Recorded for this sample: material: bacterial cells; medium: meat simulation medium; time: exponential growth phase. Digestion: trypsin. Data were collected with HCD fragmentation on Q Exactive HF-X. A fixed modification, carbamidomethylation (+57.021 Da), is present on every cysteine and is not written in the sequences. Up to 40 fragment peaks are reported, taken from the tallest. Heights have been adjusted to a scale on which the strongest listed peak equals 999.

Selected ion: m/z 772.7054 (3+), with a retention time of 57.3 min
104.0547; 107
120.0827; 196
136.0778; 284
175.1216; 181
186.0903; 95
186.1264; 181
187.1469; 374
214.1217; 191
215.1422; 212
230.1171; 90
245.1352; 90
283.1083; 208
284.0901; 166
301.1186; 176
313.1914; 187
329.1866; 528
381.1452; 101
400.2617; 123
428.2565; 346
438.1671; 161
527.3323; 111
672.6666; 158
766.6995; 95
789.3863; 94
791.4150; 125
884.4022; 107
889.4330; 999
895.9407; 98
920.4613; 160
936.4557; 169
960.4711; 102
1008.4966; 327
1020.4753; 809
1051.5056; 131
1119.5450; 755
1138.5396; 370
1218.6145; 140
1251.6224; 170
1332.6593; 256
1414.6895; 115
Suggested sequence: QGDPGATQFYLSMEDELMKR (prob. 0.99)
Molecular formula: C99H154N26O34S2 | Monoisotopic mass: 2315.0562 Da | Precursor error: +16.5 ppm | Explained intensity: 39% | Bond coverage: 10 of 19 | From protein: Protein translocase subunit SecA (secA, A0A2X0R1Y7) | Organism: Brochothrix thermosphacta | Neutral mass: 2315.094 Da | Residues whose order the peaks leave open: Q1-G2, P4-A6, T7-F9, D15-K19
Assigned peaks:
m/z 175.12: y1
m/z 791.42: y6
m/z 920.46: y7
m/z 1051.51: y8
m/z 1138.54: y9
m/z 1251.62: y10
m/z 1414.69: y11
m/z 895.94: y14^2
m/z 1008.50: y17^2
m/z 672.67: y17^3
m/z 186.09: b2
m/z 301.12: b3
m/z 283.11: b3-18
m/z 284.09: b3-17
m/z 381.15: b4-17
m/z 438.17: b5-17
m/z 884.40: b9-18
m/z 766.70: prec-18^3
m/z 230.12: int GAT
m/z 104.05: imm. M
m/z 120.08: imm. F
m/z 136.08: imm. Y